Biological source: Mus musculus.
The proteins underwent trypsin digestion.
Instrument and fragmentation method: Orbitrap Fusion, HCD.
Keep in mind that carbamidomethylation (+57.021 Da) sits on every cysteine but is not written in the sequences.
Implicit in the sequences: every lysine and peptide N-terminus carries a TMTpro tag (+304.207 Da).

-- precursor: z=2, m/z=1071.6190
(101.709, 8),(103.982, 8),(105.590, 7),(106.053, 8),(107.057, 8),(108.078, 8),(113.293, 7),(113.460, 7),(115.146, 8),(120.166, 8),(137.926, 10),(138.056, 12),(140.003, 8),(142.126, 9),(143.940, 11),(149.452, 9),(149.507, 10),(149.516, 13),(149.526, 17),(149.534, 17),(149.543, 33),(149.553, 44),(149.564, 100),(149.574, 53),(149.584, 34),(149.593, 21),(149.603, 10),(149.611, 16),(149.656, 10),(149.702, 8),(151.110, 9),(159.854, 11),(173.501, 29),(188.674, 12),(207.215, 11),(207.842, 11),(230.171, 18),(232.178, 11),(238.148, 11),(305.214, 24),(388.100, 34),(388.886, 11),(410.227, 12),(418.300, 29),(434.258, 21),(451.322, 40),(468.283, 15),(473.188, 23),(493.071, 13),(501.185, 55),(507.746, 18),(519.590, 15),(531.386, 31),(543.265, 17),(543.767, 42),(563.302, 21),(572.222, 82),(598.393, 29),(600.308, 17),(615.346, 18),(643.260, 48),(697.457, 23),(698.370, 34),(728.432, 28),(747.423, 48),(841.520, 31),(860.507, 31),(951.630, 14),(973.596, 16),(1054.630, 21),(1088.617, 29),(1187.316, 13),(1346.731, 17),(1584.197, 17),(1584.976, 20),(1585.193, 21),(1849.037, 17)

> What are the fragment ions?
- y1, 451.322
- y2, 598.393
- y3, 697.457
- y7, 1054.630
- b1, 434.258
- b2, 563.302
- b4, 747.423
- b5, 860.507
- b6, 973.596
- b7, 1088.617
- b10, 1346.731
- intact tag, 305.214

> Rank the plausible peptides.
EELALLDGSNVVFK 99%

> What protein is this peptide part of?
Prefoldin subunit 6 (Pfdn6, Q03958), residues 45 to 58.

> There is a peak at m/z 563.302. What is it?
You are looking at b2 at m/z 563.302, which corresponds to the first 2 residues (EE), charge 1+.

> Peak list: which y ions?
y1, y2, y3 and y7.